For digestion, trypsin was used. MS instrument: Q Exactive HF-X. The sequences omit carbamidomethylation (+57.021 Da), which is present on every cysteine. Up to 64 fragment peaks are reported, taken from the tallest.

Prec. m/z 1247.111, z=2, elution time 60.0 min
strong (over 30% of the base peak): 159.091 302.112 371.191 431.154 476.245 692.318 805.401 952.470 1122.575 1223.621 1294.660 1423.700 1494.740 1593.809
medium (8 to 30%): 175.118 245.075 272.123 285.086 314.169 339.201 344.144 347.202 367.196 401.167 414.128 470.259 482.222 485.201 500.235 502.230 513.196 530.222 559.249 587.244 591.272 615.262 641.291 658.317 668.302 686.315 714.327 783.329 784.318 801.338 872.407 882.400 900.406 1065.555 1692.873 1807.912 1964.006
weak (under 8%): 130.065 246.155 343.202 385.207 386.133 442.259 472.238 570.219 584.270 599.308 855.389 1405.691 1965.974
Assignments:
ion	m/z
y14	1494.740
b3	431.154
y12	1294.660
y15	1593.809
y11	1223.621
y10	1122.575
y4	476.245
y13	1423.700
b2	302.112
y8	952.470
Imm-W	159.091
internal VGVD	371.191
y7	805.401
y6	692.318
b7	801.338
y17	1807.912
b4	530.222
b3-NH3	414.128
b2-NH3	285.086
internal N[Deamidated]EVG	401.167
b5	587.244
b8	900.406
b6	686.315
internal N[Deamidated]EV	344.144
y5	591.272
y1	175.118
y16	1692.873
y3	347.202
internal GVD	272.123
y9	1065.555
b4-NH3	513.196
internal N[Deamidated]E	245.075
a4	502.230
b7-H2O	783.329
y19	1964.006
a6	658.317
b7-NH3	784.318
internal VDV	314.169
b6-H2O	668.302
b8-H2O	882.400
a5	559.249
a8	872.407
internal EVGV	385.207
y13-H2O	1405.691
b5-NH3	570.219
y2	246.155
Possible sequences:
#1 WN[Deamidated]EVGVDVVAEATGIFLTDETAR | 0.90
Elemental formula: C110H169N27O39; Bonds covered: 21 of 22; Neutral mass: 2492.207 Da; Residues the ladder does not order: W1-N2